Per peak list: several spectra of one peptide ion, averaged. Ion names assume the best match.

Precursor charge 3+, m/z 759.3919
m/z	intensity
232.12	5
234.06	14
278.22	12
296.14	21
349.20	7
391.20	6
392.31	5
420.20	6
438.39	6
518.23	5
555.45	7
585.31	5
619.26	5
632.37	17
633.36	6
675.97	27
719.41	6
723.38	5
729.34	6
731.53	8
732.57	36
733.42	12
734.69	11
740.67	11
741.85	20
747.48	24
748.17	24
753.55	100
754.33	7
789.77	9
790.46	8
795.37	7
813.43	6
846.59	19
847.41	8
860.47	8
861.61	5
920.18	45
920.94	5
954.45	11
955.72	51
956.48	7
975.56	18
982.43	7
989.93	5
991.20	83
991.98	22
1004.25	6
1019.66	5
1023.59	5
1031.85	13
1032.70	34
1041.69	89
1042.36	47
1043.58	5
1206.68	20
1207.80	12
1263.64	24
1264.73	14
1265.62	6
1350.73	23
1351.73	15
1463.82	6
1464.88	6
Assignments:
  632.37 y6
  731.53 y7
  860.47 y8
  975.56 y9
  1463.82 y14
  732.57 y14++
  789.77 y15++
  846.59 y16++
  920.18 y17++
  955.72 y18++
  991.20 y19++
  1041.69 y20++
  740.67 y21+++
  296.14 b3
  438.39 b5
  585.31 b6
  813.43 b8
  1019.66 b10
  723.38 y14-H2O++
  1032.70 y20-H2O++
  278.22 b3-H2O
  349.20 b4-H2O
  795.37 b8-H2O
  753.55 parent-H2O+++
  633.36 y6 isotope
  861.61 y8 isotope
  1464.88 y14 isotope
Likeliest peptide: GHTAAFIDL[Label:13C(6)]SGPKDEVSAALDR, confident
Modifications: a heavy SILAC label on L9
Calculated mass: 2275.1540 Da
Bonds covered: 13 of 21
Stretches of unproven order: L9-S10, G11-K13, S17-R22

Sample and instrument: The biological source of the sample is Escherichia coli. The data were collected using HCD fragmentation. Fragments were measured at unit resolution, so match them within 0.5 m/z.